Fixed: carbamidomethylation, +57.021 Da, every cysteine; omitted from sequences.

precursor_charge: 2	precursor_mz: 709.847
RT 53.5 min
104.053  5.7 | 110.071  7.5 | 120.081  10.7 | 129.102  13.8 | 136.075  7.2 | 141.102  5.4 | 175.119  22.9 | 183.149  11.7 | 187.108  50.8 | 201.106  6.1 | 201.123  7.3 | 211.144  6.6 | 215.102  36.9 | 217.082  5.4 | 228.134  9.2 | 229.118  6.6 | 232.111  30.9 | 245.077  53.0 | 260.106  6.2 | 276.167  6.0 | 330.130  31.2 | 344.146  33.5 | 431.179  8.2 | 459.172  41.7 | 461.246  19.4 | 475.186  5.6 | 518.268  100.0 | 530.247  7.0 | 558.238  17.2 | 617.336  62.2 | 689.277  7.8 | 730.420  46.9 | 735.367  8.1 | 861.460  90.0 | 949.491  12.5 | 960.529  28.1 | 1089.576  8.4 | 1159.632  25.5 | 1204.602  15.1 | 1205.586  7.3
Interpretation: DVDEVMLVGGQTR
Chance of being right: 90%
Calculated mass: 1417.6871 Da
Residues whose order the peaks leave open: D1-V2, G10-Q11
Annotation: 104.05 = imm. M | 175.12 = y(1) | 187.11 = a(2) | 201.12 = int. EV-CO | 215.10 = b(2) | 217.08 = int. DE-CO | 229.12 = int. EV | 245.08 = int. DE | 276.17 = y(2) | 330.13 = b(3) | 344.15 = int. VDE | 431.18 = a(4) | 459.17 = b(4) | 461.25 = y(4) | 475.19 = int. DEVM | 518.27 = y(5) | 530.25 = a(5) | 558.24 = b(5) | 617.34 = y(6) | 689.28 = b(6) | 730.42 = y(7) | 861.46 = y(8) | 960.53 = y(9) | 1089.58 = y(10) | 1204.60 = y(11)

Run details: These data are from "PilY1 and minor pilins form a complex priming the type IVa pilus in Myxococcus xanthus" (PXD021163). Organism(s): Myxococcus xanthus DK 1622. Sample details: strain: DK1622 derivative. The protease used was trypsin. Mass spectrometer: Q Exactive.